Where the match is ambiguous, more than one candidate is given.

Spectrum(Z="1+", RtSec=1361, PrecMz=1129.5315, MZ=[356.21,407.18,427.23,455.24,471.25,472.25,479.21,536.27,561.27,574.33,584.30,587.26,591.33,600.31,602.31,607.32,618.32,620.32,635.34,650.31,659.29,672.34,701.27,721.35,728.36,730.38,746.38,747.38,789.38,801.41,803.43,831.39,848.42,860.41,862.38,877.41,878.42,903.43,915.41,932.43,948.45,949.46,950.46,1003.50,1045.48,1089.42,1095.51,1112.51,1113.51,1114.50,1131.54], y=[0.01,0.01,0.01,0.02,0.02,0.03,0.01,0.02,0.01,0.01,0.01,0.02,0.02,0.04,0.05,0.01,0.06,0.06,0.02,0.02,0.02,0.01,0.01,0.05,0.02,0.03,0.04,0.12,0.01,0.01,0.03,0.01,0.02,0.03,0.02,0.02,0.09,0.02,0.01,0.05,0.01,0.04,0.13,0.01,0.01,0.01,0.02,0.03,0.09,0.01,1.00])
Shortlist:
1. EVNKFQMAY: 0.90
Elemental formula: C51H76N12O15S
Share of listed intensity explained: 11%
Bond coverage: 5 of 8
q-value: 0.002
Neutral mass: 1128.524 Da
Residues whose order the peaks leave open: E1-K4
Ions assigned: {"618.32": "b5", "600.31": "b5-H2O", "746.38": "b6", "1112.51": "parent-NH3", "659.29": "y5", "728.36": "b6-H2O", "471.25": "b4", "877.41": "b7", "948.45": "b8"}

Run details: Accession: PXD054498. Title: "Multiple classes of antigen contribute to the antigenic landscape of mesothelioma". Sample origin: Homo sapiens. Experimental condition: material: pleural effusion cells; clinical group: epithelioid malignant pleural mesothelioma; extract: HLA class I peptides (W6/32 immunoprecipitation). The peptides went into the measurement without being digested by a protease. The instrument was Bruker Daltonics timsTOF series.